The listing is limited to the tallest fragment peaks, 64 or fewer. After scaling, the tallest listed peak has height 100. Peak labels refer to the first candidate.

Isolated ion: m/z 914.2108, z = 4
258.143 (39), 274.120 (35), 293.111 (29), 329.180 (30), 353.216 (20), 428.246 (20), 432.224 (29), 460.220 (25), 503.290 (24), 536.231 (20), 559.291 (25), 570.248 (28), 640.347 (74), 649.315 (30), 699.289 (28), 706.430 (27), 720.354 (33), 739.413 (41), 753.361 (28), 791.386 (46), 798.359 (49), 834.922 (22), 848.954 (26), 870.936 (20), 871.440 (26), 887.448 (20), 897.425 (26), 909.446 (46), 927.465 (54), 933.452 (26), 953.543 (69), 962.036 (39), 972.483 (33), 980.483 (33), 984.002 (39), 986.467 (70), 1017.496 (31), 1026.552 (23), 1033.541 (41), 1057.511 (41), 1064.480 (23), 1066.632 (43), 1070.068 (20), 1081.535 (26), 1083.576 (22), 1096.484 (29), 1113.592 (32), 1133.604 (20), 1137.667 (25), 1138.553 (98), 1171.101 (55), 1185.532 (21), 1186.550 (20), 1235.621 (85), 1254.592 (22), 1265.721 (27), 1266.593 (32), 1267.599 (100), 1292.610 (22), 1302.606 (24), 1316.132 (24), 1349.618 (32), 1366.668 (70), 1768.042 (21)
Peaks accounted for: y4 = 503.290 | y5 +H = 640.347 | y6 +V = 739.413 | y8 +TL = 953.543 | y9 +I = 1066.632 | y10 +A = 1137.667 | y11 +Q = 1265.721 | y14++ +C[+57.0215]NE = 834.922 | y16++ +NA = 927.465 | y17++ +I = 984.002 | y18++ +V = 1033.541 | b5 = 536.231 | b6 +I = 649.315 | b7 +A = 720.354 | b8 +A = 791.386 | int. TNL = 329.180 | int. IAAP = 353.216
Sequence: SGVEYIAAPAGSAADEVVINAC[+57.0215]NEQAITLVHTNLR
Match confidence: 0.90
Calculated mass: 3652.8155 Da | Source protein: Bifunctional purine biosynthesis protein ATIC (ATIC, A0A671X2J0) | Location: 562-596 | Protein's organism: Sparus aurata | Neutral mass: 3652.814 Da

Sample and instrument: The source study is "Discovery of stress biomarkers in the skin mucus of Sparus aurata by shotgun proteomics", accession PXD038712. The sample analysed here came from Sparus aurata. Sample conditions: material: skin mucus; treatment: hypoxia. The proteins underwent trypsin digestion. Mass spectrometer: Q Exactive.